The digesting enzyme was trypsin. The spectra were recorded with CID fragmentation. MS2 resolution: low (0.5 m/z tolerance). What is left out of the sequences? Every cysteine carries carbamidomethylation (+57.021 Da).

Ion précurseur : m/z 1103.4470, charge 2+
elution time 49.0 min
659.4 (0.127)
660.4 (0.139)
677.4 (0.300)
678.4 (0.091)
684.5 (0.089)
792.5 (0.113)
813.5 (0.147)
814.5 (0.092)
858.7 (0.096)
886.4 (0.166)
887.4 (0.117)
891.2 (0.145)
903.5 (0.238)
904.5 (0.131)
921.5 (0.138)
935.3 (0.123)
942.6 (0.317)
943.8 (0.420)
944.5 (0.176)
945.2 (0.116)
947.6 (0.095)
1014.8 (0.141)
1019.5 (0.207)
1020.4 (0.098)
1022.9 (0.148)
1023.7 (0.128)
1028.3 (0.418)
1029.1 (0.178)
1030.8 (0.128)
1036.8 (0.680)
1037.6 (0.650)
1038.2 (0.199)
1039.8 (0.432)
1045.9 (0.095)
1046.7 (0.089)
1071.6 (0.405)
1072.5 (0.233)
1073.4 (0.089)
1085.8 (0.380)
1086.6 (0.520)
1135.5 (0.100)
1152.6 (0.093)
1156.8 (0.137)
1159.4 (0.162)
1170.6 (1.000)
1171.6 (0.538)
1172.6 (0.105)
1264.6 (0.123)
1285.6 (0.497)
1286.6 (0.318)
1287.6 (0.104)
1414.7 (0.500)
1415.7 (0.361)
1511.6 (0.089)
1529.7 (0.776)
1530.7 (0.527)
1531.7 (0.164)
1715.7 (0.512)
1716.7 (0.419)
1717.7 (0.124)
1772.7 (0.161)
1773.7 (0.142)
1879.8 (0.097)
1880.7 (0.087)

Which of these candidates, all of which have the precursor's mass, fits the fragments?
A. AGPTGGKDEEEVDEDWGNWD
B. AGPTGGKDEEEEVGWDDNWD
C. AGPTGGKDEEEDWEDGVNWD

AGPTGGKDEEEVDEDWGNWD, labeled A. Match counts for b and y ions: 21 for A, 13 for B and 13 for C.

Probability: 0.99
Fragment assignments: 677.4 -> y5; 792.5 -> y6; 921.5 -> y7; 1135.5 -> y9; 1264.6 -> y10; 1879.8 -> y16; 1039.8 -> y18 2+; 684.5 -> b8; 813.5 -> b9; 942.6 -> b10; 1071.6 -> b11; 1170.6 -> b12; 1285.6 -> b13; 1414.7 -> b14; 1529.7 -> b15; 1715.7 -> b16; 858.7 -> b16 2+; 1772.7 -> b17; 659.4 -> y5-H2O; 660.4 -> y5-NH3; 1019.5 -> y8-NH3; 1152.6 -> b12-H2O; 1511.6 -> b15-H2O; 678.4 -> y5 13C; 814.5 -> b9 13C; 1020.4 -> y8-NH3 13C; 1072.5 -> b11 13C; 1171.6 -> b12 13C; 1286.6 -> b13 13C; 1415.7 -> b14 13C; 1530.7 -> b15 13C; 1716.7 -> b16 13C; 1773.7 -> b17 13C; 1880.7 -> y16 13C